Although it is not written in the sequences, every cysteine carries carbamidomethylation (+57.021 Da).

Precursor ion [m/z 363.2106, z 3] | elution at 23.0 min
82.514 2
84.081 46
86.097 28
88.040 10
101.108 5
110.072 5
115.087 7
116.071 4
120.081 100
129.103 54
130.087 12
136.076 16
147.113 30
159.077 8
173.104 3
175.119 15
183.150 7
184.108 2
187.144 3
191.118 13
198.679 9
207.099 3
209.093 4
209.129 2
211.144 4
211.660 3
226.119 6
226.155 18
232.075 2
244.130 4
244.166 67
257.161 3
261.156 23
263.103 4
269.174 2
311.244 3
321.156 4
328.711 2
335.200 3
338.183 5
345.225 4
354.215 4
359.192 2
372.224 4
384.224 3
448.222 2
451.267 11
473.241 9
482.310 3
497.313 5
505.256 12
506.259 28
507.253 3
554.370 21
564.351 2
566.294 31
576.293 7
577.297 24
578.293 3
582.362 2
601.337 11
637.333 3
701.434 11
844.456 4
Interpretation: DKKPIFDPK
Probability: 99%
Mass error: +2.4 ppm
Bonds covered: 6 of 8
Ion assignments: 120.081 = imm F, 244.166 = y2, 129.103 = y1-H2O, 84.081 = imm K-NH3, 147.113 = y1, 86.097 = imm L/I, 506.259 = y4, 554.370 = a5, 226.155 = y2-H2O, 130.087 = y1-NH3, 451.267 = b4-H2O, 601.337 = y5-H2O, 88.040 = a1, 473.241 = internal PIFD, 183.150 = internal PI-CO, 226.119 = b2-H2O, 101.108 = imm K, 244.130 = b2, 372.224 = b3, 263.103 = internal FD, 211.144 = internal PI, 354.215 = b3-H2O, 844.456 = b7, 564.351 = b5-H2O, 582.362 = b5, 359.192 = y3

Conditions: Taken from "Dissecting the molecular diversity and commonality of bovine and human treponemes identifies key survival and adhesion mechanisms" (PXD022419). Sample conditions: organism: Treponema phagedenis; material: cell pellet. Digestion protease: trypsin. The instrument used was Q Exactive.